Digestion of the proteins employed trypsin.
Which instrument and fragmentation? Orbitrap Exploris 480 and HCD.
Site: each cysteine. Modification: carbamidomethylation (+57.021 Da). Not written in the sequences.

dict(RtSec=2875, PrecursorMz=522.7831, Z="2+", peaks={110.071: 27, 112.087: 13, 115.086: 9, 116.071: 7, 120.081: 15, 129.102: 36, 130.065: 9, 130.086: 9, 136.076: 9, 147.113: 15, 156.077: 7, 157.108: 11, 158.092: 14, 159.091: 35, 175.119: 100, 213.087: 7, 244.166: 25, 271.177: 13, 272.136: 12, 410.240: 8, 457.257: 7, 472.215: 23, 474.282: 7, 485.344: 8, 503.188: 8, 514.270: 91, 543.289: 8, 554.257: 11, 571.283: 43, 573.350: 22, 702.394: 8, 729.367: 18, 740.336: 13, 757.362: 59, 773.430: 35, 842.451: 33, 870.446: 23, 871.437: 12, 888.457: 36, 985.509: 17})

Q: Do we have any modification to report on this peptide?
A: Modifications to report: none.

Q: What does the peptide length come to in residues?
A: The peptide is 8 residues long.

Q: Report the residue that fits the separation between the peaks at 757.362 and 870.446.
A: That is a gap of 113.084, so it matches leucine or isoleucine (L/I) (residue mass 113.084).

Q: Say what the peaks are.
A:
175.119 → y1 +R
474.282 → y3 +WI
573.350 → y4 +V
702.394 → y5 +E
773.430 → y6 +A
888.457 → y7 +D
272.136 → b2 +RD
472.215 → b4 +AE
571.283 → b5 +V
757.362 → b6 +W
870.446 → b7 +I
157.108 → y1-H2O
158.092 → y1-NH3
271.177 → y2-NH3
457.257 → y3-NH3
871.437 → y7-NH3
554.257 → b5-NH3
740.336 → b6-NH3
543.289 → a5
729.367 → a6
842.451 → a7
514.270 → prec-NH3++
112.087 → R-NH3 immonium
159.091 → W immonium

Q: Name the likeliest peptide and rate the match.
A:
- RDAEVWIR | 99%

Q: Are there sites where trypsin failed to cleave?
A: 1 in total, after R1.

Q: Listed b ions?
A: b2, b4, b5, b6 and b7.

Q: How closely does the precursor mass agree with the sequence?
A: From the calculated m/z, 522.7829, an error of +0.4 ppm follows.